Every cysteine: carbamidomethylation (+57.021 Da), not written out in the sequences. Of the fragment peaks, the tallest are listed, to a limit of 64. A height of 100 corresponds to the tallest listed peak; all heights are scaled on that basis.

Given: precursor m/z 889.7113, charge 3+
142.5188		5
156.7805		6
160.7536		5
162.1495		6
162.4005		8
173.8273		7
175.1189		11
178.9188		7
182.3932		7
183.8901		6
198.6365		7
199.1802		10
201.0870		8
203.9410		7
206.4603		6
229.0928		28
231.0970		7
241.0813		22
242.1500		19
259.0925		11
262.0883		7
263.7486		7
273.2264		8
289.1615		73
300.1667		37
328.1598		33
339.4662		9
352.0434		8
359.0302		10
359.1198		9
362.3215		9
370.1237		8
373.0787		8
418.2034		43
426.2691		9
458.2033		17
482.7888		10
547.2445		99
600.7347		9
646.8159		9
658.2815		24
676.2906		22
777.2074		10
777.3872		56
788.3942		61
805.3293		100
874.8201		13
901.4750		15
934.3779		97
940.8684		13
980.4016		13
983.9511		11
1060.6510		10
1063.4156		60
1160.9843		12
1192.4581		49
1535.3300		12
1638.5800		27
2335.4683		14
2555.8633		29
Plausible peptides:
* GGNVFEALIQDDSEEEEEEEENR - 99%
Modifications: none | Explained intensity: 71% | Bond coverage: 14 of 22 | Protein: ATP-binding cassette sub-family F member 1 (Abcf1, Q6P542) | Protein's organism: Mus musculus
Fragment ions: 175.12 is y(1) | 201.09 is int EA | 229.09 is b(3) | 231.10 is int EE-28 | 241.08 is int EE-18 | 242.15 is int IQ | 259.09 is int EE | 289.16 is y(2) | 300.17 is a(4) | 328.16 is b(4) | 359.12 is int QDD | 418.20 is y(3) | 426.27 is int ALIQ | 458.20 is b(5)-17 | 547.24 is y(4) | 658.28 is b(7)-17 | 676.29 is y(5) | 788.39 is b(8) | 805.33 is y(6) | 874.82 is y(14)-18(2+) | 901.48 is b(9) | 934.38 is y(7) | 1063.42 is y(8) | 1192.46 is y(9) | 1638.58 is y(13)

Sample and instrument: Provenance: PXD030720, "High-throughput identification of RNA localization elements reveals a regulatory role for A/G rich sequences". The material is from Mus musculus. Recorded for this sample: material: RNA pull-down eluate from differentiated neuronal cell lysate; extract: desthiobiotinylated RNA affinity purification. Cleavage enzyme: trypsin. Instrument | Q Exactive HF. Fragment peaks have been charge-reduced to 1+ wherever their charge could be determined.